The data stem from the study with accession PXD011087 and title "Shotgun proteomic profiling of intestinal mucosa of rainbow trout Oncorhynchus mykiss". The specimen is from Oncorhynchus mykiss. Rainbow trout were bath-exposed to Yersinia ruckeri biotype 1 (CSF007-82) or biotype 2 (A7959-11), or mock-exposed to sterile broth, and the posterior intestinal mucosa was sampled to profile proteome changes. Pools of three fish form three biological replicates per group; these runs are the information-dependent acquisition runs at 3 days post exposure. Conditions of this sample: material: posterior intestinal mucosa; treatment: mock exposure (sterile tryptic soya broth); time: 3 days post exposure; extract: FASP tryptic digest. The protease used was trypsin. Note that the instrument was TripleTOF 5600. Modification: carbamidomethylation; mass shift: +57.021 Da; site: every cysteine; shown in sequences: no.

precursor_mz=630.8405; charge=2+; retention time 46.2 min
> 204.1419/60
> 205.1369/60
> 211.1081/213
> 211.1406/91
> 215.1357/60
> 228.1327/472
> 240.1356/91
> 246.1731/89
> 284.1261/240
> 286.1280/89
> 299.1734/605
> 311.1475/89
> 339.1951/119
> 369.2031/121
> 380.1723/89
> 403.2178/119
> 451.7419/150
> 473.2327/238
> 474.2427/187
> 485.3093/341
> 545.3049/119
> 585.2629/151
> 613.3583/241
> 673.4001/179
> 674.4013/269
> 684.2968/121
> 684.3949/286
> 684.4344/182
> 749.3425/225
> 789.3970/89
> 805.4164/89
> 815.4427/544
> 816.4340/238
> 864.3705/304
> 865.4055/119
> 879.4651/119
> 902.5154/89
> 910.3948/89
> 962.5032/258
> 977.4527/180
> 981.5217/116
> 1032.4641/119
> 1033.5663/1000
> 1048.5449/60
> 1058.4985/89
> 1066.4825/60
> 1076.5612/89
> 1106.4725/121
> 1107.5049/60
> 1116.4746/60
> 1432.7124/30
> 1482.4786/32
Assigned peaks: 211.1081 = b2-NH3; 228.1327 = b2; 240.1356 = int APA; 299.1734 = b3; 485.3093 = y5; 613.3583 = y7; 684.3949 = y8; 815.4427 = y9; 962.5032 = y10; 1033.5663 = y11
Candidate: VQAFMAGAPAAVK (secure, 99%)
PTMs: none
Chemical formula: C57H93N15O15S
Error: -2.5 ppm
Share of listed intensity explained: 44%
Backbone bonds with an ion: 6 of 12
Measured neutral mass: 1259.666 Da
Residues whose order the peaks leave open: V1-Q2, G7-A8, P9-K13
Probable second peptide in the scan: GPELDFEGPDGK/2 at m/z 630.79, with 473.2327 = y5; 749.3425 = y7; 864.3705 = y8; 977.4527 = y9